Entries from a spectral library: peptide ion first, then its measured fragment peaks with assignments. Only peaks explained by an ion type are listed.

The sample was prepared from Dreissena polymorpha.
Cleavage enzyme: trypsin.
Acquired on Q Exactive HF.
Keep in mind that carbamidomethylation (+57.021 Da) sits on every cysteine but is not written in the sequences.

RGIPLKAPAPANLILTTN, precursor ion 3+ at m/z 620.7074
133.061	100	y1
141.102	28	internal-AP-CO
169.098	30	internal-AP
185.092	28	internal-TT-H2O
203.102	32	internal-TT
216.099	28	y2-H2O
217.081	36	y2-NH3
234.108	78	y2
283.141	52	internal-PAN
299.219	17	a3
327.214	50	b3
368.230	22	internal-KAPA
368.744	19	b7++
396.225	42	internal-PANL
509.357	17	a5
536.834	20	b11++
537.349	53	b5
585.344	19	b12-NH3++
593.859	60	b12++
641.885	41	b13-NH3++
650.399	96	b13++
665.445	26	b6
706.940	20	b14++
736.488	42	b7
904.572	25	b9
Posterior probability: 99%

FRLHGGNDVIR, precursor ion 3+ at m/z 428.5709
110.072	100	imm H
112.087	17	imm R-NH3
120.081	77	imm F
158.093	18	y1-NH3
175.119	96	y1
271.176	18	y2-NH3
277.663	35	b4++
287.150	27	b2-NH3
288.203	38	y2
304.177	36	b2
306.175	20	b5++
387.270	36	y3
449.219	25	b8++
502.298	18	y4
554.320	15	b4
616.341	15	y5
673.363	18	y6
730.378	36	y7
Posterior probability: 99%

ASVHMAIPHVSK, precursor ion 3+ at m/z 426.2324
104.053	11	imm M
110.072	100	imm H
129.102	17	y1-H2O
130.086	10	y1-NH3
131.081	10	a2
147.113	11	y1
159.077	10	b2
207.126	9	internal-PH-CO
209.140	17	internal-VH-CO
234.145	22	y2
235.119	62	internal-PH
237.135	25	internal-VH
269.106	14	internal-HM
284.165	21	y5++
306.156	7	internal-SVH-H2O
324.168	11	internal-SVH
333.213	21	y3
334.187	17	internal-PHV
340.143	9	internal-HMA
340.520	13	y9+++
395.202	13	b4
421.217	9	internal-PHVS
453.227	10	internal-HMAI
470.272	15	y4
526.246	21	b5
567.325	44	y5
579.269	8	b6-H2O
597.280	21	b6
710.368	8	b7
751.447	8	y7
882.489	7	y8
Posterior probability: 99%

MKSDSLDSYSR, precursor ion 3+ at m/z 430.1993
104.053	37	imm M
136.076	67	imm Y
158.092	16	y1-NH3
175.071	11	internal-SD-CO
175.119	60	y1
203.066	17	internal-SD
245.124	25	y2-NH3
260.142	15	b2
262.151	49	y2
290.097	10	internal-SDS
425.215	43	y3
512.245	100	y4
531.220	6	b5-H2O
549.230	13	b5
609.263	25	y5-H2O
627.272	80	y5
Posterior probability: 98%